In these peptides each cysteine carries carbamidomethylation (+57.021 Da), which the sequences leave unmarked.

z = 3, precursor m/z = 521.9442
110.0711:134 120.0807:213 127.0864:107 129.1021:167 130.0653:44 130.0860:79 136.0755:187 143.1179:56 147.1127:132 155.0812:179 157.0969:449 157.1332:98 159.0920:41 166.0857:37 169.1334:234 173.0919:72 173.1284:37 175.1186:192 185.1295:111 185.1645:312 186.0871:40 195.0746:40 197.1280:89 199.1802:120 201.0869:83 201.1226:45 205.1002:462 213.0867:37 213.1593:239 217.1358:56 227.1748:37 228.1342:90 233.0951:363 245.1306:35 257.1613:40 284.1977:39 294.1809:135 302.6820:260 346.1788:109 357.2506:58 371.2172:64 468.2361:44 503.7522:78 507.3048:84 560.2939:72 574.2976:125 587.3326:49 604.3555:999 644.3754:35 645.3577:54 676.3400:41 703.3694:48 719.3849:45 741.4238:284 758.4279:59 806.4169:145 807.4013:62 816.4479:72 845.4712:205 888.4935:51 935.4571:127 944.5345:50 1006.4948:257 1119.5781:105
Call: TMIVLAESDPGFKR
Posterior probability: 0.99
Also possible: none
Modified residues: none
Molecular formula: C69H114N18O21S
Calculated mass: 1562.8127 Da
Cleavages seen: 10 of 13
Species: Mus musculus
What each peak is:
110.0711 134 ?
120.0807 213 immonium F
127.0864 107 internal-PG-CO
129.1021 167 ?
130.0653 44 ?
130.0860 79 ?
136.0755 187 ?
143.1179 56 ?
147.1127 132 ?
155.0812 179 internal-PG
157.0969 449 ?
157.1332 98 internal-LA-CO
159.0920 41 ?
166.0857 37 ?
169.1334 234 ?
173.0919 72 internal-AE-CO
173.1284 37 ?
175.1186 192 y1
185.1295 111 internal-LA
185.1645 312 internal-IV-CO
186.0871 40 ?
195.0746 40 ?
197.1280 89 ?
199.1802 120 ?
201.0869 83 internal-AE
201.1226 45 ?
205.1002 462 a2
213.0867 37 internal-DP
213.1593 239 internal-IV
217.1358 56 internal-MI-CO
227.1748 37 ?
228.1342 90 ?
233.0951 363 b2
245.1306 35 internal-MI
257.1613 40 ?
284.1977 39 internal-VLA
294.1809 135 ?
302.6820 260 y5 2+
346.1788 109 b3
357.2506 58 ?
371.2172 64 ?
468.2361 44 y8 2+
503.7522 78 y9 2+
507.3048 84 y4
560.2939 72 y10 2+
574.2976 125 ?
587.3326 49 y5-NH3
604.3555 999 y5
644.3754 35 ?
645.3577 54 ?
676.3400 41 ?
703.3694 48 ?
719.3849 45 y6
741.4238 284 ?
758.4279 59 ?
806.4169 145 y7
807.4013 62 ?
816.4479 72 ?
845.4712 205 ?
888.4935 51 ?
935.4571 127 y8
944.5345 50 ?
1006.4948 257 y9
1119.5781 105 y10

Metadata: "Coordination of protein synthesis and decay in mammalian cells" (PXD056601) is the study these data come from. Organism of origin: Mus musculus. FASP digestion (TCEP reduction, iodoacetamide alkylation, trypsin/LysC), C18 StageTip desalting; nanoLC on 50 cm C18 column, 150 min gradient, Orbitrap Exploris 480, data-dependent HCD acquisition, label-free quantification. The digest was prepared with trypsin. The peptide ions were fragmented by HCD; the mass spectrometer was Orbitrap Exploris 480.